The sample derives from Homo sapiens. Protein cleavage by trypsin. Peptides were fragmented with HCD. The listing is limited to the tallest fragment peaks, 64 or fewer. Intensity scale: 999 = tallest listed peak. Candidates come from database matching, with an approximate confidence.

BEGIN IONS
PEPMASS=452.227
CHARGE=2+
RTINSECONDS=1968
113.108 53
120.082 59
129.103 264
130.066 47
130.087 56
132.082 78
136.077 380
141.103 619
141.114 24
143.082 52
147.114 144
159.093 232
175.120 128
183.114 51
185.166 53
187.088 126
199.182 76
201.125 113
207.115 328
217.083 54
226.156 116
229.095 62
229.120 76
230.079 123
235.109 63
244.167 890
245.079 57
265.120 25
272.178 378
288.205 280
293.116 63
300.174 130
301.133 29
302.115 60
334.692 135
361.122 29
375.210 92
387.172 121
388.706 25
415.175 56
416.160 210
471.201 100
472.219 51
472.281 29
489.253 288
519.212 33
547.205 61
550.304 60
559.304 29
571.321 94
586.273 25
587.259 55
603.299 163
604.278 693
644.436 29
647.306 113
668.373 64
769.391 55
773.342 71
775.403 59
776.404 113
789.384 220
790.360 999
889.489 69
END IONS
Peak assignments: y1-H2O+ = 129.103 | y1-NH3+ = 130.087 | y1+ = 147.114 | W immonium = 159.093 | y2-H2O+ = 226.156 | internal-N(deam)N = 230.079 | y2+ = 244.167 | a2+ = 272.178 | b2+ = 300.174 | internal-WN(deam) = 302.115 | internal-N(deam)NM = 361.122 | y3+ = 375.210 | y6-NH3++ = 387.172 | internal-WN(deam)N = 416.160 | y4+ = 489.253 | internal-WN(deam)NM = 547.205 | y5-NH3+ = 587.259 | y5+ = 604.278 | y6-NH3+ = 773.342 | y6+ = 790.360
Best candidate: IWN(deam)NMPK (98%)
Modified residues: deamidation on N3; Monoisotopic mass: 902.4320 Da; Cleavages seen: 6 of 6; Taxon: Homo sapiens; Measured neutral mass: 902.439 Da; Order not fixed by the main ion series: none